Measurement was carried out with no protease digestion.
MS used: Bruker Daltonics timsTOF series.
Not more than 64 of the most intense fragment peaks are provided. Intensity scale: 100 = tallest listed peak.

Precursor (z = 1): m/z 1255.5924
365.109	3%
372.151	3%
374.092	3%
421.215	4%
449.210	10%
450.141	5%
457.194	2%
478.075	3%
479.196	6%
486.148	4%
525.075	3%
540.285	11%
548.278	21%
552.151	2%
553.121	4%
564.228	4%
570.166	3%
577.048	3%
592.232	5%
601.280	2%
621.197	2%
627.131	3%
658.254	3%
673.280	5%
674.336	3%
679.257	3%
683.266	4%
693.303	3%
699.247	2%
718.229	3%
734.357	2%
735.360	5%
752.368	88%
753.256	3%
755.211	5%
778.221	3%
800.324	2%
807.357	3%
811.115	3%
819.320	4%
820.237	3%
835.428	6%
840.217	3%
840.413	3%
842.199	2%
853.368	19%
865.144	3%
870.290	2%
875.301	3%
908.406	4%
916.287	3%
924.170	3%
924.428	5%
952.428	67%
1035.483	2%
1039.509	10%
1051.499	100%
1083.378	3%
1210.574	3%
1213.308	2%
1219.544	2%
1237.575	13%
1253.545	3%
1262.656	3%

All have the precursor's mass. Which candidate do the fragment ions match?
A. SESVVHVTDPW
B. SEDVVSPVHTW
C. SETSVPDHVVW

Candidate C: SETSVPDHVVW. Matching b and y ions: 2 for A, 2 for B and 7 for C.

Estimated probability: 0.99
Ion assignments:
1051.50	b10
752.37	y6
952.43	b9
548.28	internal PDHVV
853.37	b8
1237.58	parent-H2O
540.29	y4
449.21	internal VPDH
1039.51	y9
924.43	a9
601.28	b6
734.36	y6-H2O